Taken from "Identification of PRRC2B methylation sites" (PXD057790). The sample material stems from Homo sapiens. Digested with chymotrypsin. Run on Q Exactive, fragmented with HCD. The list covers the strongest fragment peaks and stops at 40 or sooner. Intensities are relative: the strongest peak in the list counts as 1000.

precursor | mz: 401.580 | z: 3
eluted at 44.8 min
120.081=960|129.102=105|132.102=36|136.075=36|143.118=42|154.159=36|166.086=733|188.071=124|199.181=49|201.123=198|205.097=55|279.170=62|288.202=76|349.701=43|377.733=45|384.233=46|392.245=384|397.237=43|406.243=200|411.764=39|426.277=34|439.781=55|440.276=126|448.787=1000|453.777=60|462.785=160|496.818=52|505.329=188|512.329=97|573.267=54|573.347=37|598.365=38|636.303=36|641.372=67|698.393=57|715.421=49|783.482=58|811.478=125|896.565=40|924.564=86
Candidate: VRGAKEGIILF, 99%
Modified residues: none
Chemical formula: C56H95N15O14
Species: Homo sapiens
Ions assigned: b2-NH3++ 120.081, y1 166.086, b8++ 406.243, b9++ 462.785, b8 811.478, b5 512.329, b9 924.564, b6 641.372, y2 279.170, b9-H2O++ 453.777, a8 783.482, b7 698.393, b4 384.233, b7++ 349.701, b8-H2O++ 397.237, a9 896.565